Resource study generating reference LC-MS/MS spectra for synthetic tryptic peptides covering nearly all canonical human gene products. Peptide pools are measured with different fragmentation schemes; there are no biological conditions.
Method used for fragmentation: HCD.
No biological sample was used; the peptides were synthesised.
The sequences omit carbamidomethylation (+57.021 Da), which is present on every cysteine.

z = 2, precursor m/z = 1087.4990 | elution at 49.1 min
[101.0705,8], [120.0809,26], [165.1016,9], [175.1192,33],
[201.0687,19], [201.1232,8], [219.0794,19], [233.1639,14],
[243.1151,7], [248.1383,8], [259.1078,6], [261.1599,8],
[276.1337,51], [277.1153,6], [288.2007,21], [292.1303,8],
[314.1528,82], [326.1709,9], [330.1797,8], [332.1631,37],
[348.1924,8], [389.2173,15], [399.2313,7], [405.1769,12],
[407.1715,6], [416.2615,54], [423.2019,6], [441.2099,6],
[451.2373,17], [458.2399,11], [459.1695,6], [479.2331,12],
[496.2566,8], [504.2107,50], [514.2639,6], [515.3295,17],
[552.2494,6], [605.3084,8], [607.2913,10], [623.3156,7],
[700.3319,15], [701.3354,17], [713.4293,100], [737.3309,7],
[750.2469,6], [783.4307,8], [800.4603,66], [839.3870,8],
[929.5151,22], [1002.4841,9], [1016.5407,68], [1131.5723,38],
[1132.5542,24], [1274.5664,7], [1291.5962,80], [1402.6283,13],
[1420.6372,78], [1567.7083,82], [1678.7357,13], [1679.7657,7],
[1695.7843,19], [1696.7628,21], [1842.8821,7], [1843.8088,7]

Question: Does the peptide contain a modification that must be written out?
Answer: No, none.

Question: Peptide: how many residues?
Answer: A total of 18 residues.

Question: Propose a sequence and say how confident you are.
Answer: MSLFQFECDSESPTVQLR
Conf.: confident

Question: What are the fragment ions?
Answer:
  101.0705 imm Q
  120.0809 imm F
  175.1192 y1
  201.0687 b2-H2O
  201.1232 int(SL)
  219.0794 b2
  233.1639 int(LF-CO)
  248.1383 int(FQ-CO)
  261.1599 int(LF)
  276.1337 int(FQ)
  288.2007 y2
  314.1528 b3-H2O
  330.1797 int(SLF-H2O)
  332.1631 b3
  348.1924 int(SLF)
  389.2173 int(LFQ)
  399.2313 y3-NH3
  405.1769 int(QFE)
  416.2615 y3
  423.2019 int(FQF)
  451.2373 a4
  479.2331 b4
  515.3295 y4
  552.2494 int(FQFE)
  607.2913 b5
  713.4293 y6
  737.3309 b6-NH3
  783.4307 y7-NH3
  800.4603 y7
  839.3870 y14-H2O 2+
  929.5151 y8
  1016.5407 y9
  1131.5723 y10
  1274.5664 y11-NH3
  1291.5962 y11
  1402.6283 y12-H2O
  1420.6372 y12
  1567.7083 y13
  1678.7357 y14-NH3
  1695.7843 y14

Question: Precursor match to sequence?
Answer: The calculated m/z is 1087.4983, so the error is +0.7 ppm.